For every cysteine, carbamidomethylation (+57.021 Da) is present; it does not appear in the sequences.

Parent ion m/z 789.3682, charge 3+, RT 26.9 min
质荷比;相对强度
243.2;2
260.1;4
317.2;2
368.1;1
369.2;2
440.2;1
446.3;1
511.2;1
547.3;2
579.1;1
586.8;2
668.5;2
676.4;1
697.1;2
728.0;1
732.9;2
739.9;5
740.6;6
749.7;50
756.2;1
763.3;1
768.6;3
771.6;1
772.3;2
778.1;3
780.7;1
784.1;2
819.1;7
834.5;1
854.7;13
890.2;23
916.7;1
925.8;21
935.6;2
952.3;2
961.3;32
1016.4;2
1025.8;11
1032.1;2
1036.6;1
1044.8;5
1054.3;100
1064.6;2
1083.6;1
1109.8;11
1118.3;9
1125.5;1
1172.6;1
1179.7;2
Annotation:
1179.7 → y11
768.6 → y14(2+)
819.1 → y15(2+)
854.7 → y16(2+)
890.2 → y17(2+)
925.8 → y18(2+)
961.3 → y19(2+)
1025.8 → y20(2+)
1054.3 → y21(2+)
1118.3 → y22(2+)
260.1 → b2
317.2 → b3
Best match: MQGEAAAATAERDETSAELASTR
Confidence: secure, 99%
Other possibilities: none in contention
PTMs: none | Molecular formula: C93H156N30O40S | Calculated mass: 2365.0816 Da | Bond coverage: 10 of 22 | Observed mass: 2365.083 Da | Residues whose order the peaks leave open: A10-R12, D13-R23

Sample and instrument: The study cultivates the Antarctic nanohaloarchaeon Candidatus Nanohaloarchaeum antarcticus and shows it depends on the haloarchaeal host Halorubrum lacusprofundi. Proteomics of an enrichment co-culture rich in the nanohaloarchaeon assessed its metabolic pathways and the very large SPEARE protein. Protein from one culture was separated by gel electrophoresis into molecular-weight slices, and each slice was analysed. Experimental condition: run type: fraction series; organism: Candidatus Nanohaloarchaeum antarcticus with Halorubrum lacusprofundi (enrichment co-culture); material: cells (whole cell protein extract); extract: SDS-PAGE gel slice, in-gel trypsin digest; fraction: gel slice 95-175 kDa. Digestion was done with trypsin. Instrument: Orbitrap Fusion Lumos. Fragment tolerance: 0.5 m/z.